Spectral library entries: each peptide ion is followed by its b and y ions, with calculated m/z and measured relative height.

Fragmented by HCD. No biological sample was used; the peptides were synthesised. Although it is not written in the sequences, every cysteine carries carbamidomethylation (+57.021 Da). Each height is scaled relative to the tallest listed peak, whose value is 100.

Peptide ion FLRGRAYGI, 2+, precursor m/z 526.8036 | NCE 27
132.1019 38 y1+
189.1234 100 y2+
261.1598 34 b2+
315.6954 51 b5++
351.2139 44 b6++
352.1867 15 y3+
396.7274 22 y7++
417.2609 30 b3+
432.7456 27 b7++
461.2563 34 b8++
636.3464 76 y6+
792.4475 10 y7+

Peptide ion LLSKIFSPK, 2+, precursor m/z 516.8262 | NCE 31
147.1128 4 y1+
227.1754 23 b2+
244.1656 21 y2+
314.2074 3 b3+
331.1976 12 y3+
360.2262 4 y6++
403.7422 27 y7++
442.3024 3 b4+
460.2842 25 y8++
478.2660 14 y4+
555.3865 5 b5+
591.3501 24 y5+
702.4549 3 b6+
719.4450 13 y6+
789.4869 10 b7+
806.4771 100 y7+
919.5612 14 y8+

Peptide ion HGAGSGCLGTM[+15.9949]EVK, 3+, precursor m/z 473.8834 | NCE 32
147.1128 19 y1+
195.0876 15 b2+
234.1035 7 b6++
246.1812 19 y2+
266.1248 8 b3+
312.1571 5 y5++
314.1188 4 b7++
323.1462 12 b4+
340.6678 2 y6++
370.6609 1 b8++
375.2238 7 y3+
397.2098 3 y7++
410.1783 27 b5+
467.1997 59 b6+
522.2592 15 y4+
623.3069 20 y5+
627.2303 100 b7+
680.3284 96 y6+
740.3145 5 b8+
793.4124 23 y7+
797.3359 3 b9+

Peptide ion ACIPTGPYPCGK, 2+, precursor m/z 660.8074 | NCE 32
147.1128 2 y1+
204.1343 3 y2+
232.0750 100 b2+
345.1591 8 b3+
361.1705 1 y6++
364.1649 2 y3+
440.2051 1 y8++
461.2177 42 y4+
488.7315 21 y9++
545.2735 5 y10++
624.2810 2 y5+
721.3338 9 y6+
778.3552 21 y7+
879.4029 13 y8+
976.4557 95 y9+
1089.5398 8 y10+

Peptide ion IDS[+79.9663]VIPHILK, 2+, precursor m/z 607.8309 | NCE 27
147.1128 14 y1+
229.1183 13 b2+
260.1969 12 y2+
373.2809 5 y3+
396.1166 5 b3+
493.7754 5 y8++
495.1851 5 b4+
607.3926 100 y5+
720.4767 29 y6+
819.5451 5 y7+
842.3808 2 b7+
955.4648 4 b8+
986.5435 12 y8+
1068.5490 6 b9+

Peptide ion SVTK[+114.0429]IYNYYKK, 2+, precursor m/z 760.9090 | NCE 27
147.1128 14 y1+
187.1077 15 b2+
275.2078 11 y2+
288.1554 5 b3+
438.2711 6 y3+
530.2933 5 b4+
601.3344 10 y4+
617.3350 20 y8++
643.3774 11 b5+
667.8588 100 y9++
715.3774 21 y5+
717.3930 5 y10++
806.4407 6 b6+
878.4407 49 y6+
991.5247 45 y7+
1083.5469 7 b8+
1233.6626 16 y8+
1246.6102 8 b9+
1334.7103 17 y9+

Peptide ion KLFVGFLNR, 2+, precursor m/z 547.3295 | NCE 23
175.1190 7 y1+
242.1863 56 b2+
289.1619 5 y2+
389.2547 16 b3+
402.2459 5 y3+
426.7400 4 y7++
483.2820 5 y8++
488.3231 35 b4+
549.3143 13 y4+
606.3358 67 y5+
692.4130 4 b6+
705.4042 36 y6+
805.4971 4 b7+
852.4727 100 y7+
919.5400 4 b8+
965.5567 60 y8+

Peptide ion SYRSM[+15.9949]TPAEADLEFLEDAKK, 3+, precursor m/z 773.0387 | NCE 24
147.1128 14 y1+
346.2449 12 y3+
425.7371 9 y7++
455.7080 17 b8++
461.2718 15 y4+
520.2293 42 b9++
546.8004 15 y9++
555.7479 34 b10++
590.3144 51 y5+
613.2614 100 b11++
639.8325 43 y11++
669.8033 38 b12++
703.3985 53 y6+
734.3246 92 b13++
742.3188 42 b6+
788.3987 27 y14++
807.8589 40 b14++
850.4669 100 y7+
910.4088 12 b8+
979.5095 78 y8+
986.4357 13 b17++
1039.4513 27 b9+
1086.0017 18 b19++
1092.5935 31 y9+
1207.6205 48 y10+
1225.5154 37 b11+
1278.6576 13 y11+

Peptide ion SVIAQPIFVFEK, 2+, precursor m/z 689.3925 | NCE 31
147.1128 3 y1+
187.1077 40 b2+
276.1554 2 y2+
300.1918 33 b3+
371.2289 13 b4+
423.2238 16 y3+
440.2524 5 y7++
499.2875 2 b5+
522.2922 11 y4+
669.3607 14 y5+
782.4447 4 y6+
879.4974 100 y7+
1007.5560 11 y8+
1078.5931 35 y9+
1191.6772 12 y10+

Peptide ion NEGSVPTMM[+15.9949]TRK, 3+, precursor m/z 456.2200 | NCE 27
147.1128 2 y1+
244.0928 11 b2+
301.1143 1 b3+
341.6724 2 y5++
392.1962 2 y6++
404.2616 2 y3+
440.7226 100 y7++
490.2568 9 y8++
533.7728 5 y9++
551.2970 5 y4+
562.2836 32 y10++
626.8049 5 y11++
682.3375 4 y5+
783.3851 4 y6+
880.4379 22 y7+

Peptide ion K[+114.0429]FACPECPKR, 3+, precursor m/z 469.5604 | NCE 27
175.1190 11 y1+
200.6370 8 y3++
231.1290 2 b3++
280.6523 21 y4++
311.1443 5 b4++
390.2136 16 b2+
393.7000 75 y6++
400.2667 43 y3+
424.1920 4 b6++
461.2507 19 b3+
473.7153 51 y7++
509.2339 96 y8++
560.2973 51 y4+
582.7681 67 y9++
621.2814 34 b4+
689.3399 10 y5+
786.3927 100 y6+
847.3767 14 b6+
946.4233 6 y7+
1017.4604 4 y8+

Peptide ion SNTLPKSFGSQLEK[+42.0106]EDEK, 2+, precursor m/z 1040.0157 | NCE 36
147.1128 21 y1+
202.0822 95 b2+
276.1554 14 y2+
303.1299 100 b3+
391.1823 13 y3+
520.2249 8 y4+
690.3304 42 y5+
783.8859 7 y13++
819.3730 26 y6+
832.4123 28 y14++
932.4571 12 y7+
1147.5477 10 y9+
1204.5692 26 y10+
1351.6376 13 y11+
1438.6697 28 y12+
1663.8174 25 y14+